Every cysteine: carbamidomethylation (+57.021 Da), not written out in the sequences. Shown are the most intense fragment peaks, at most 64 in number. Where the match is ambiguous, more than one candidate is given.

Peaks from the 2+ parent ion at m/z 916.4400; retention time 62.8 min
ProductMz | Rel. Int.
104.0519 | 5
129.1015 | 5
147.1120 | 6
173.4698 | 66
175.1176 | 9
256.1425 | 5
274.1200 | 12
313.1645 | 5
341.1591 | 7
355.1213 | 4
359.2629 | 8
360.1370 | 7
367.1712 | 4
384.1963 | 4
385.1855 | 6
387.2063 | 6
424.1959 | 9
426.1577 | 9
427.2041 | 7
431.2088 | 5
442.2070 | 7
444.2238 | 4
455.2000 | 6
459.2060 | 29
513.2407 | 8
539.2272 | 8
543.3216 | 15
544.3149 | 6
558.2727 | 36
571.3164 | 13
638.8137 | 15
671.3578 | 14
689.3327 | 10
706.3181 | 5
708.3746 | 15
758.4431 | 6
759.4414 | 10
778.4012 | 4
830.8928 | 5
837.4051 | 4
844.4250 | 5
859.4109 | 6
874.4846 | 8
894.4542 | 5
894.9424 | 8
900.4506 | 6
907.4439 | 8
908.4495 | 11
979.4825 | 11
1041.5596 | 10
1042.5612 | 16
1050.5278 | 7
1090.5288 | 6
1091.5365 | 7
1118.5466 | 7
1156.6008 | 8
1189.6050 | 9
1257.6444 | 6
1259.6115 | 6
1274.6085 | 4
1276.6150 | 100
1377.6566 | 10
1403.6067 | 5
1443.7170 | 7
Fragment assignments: y12+ 1276.62; y12++ 638.81; y6+ 708.37; y5+ 571.32; y8+ 908.45; y9+ 979.48; y13++ 689.33; y13+ 1377.66; y1+ 175.12; p-H2O++ 907.44; y10+ 1050.53; internal-GPWT 442.21; a4+ 427.20; internal-GPW 341.16; y16++ 859.41; b4+ 455.20; internal-PWT 385.19; y12-NH3+ 1259.61; y15++ 830.89; internal-PWT-H2O 367.17; y7+ 837.41
Leading candidate: [+43.0058]-AGPWTPEAAAEHPEAVR [more likely than not]
Observed mass: 1830.865 Da

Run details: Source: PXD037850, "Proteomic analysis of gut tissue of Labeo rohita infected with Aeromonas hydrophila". Species sampled: Labeo rohita. Experimental condition: material: intestine tissue; treatment: vehicle (PBS injection); time: 48 hours post infection. Enzymatic digestion was performed using trypsin. Acquisition: HCD on Orbitrap Fusion.